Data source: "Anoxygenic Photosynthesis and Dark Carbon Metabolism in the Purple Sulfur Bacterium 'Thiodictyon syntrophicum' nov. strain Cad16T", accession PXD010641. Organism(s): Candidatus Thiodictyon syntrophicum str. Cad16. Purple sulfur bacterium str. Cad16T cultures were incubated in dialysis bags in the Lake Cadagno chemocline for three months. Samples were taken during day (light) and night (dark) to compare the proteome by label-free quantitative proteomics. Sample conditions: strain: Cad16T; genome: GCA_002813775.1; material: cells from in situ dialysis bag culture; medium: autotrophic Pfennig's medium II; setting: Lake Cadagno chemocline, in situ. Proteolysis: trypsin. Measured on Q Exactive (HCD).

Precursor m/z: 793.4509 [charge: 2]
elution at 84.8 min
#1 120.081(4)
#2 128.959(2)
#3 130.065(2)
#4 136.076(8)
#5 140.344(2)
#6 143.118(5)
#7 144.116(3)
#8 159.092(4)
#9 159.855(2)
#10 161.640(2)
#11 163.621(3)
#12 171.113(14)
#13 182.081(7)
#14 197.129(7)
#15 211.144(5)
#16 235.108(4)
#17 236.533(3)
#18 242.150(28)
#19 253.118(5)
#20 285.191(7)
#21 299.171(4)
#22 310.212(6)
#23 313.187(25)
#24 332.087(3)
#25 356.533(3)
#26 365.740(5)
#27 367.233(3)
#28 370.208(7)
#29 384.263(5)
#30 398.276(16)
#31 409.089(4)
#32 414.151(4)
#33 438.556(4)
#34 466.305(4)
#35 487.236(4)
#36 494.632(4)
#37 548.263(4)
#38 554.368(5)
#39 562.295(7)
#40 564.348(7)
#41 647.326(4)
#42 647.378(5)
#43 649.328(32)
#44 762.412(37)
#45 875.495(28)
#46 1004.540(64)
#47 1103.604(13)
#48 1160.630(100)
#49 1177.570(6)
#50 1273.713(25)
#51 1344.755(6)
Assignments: [(1160.63, "y12"), (1004.54, "y10"), (762.41, "y8"), (649.33, "y7"), (875.50, "y9"), (242.15, "b3"), (313.19, "b4"), (1273.71, "y13"), (171.11, "b2"), (1103.60, "y11"), (562.30, "y6"), (285.19, "a4"), (564.35, "b7-18"), (1344.76, "y14"), (143.12, "a2")]
Top candidate: GLAALGVEILSTGGTAR
P(correct): 99%
Monoisotopic mass: 1584.8835 Da | Error: +2.3 ppm | Bonds covered: 10 of 16 | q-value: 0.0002 | Protein match: Bifunctional purine biosynthesis protein PurH (purH, A0A2K8U2P2) | Species: Candidatus Thiodictyon | Measured neutral mass: 1584.887 Da | Order not fixed by the main ion series: G1-L2, T12-R17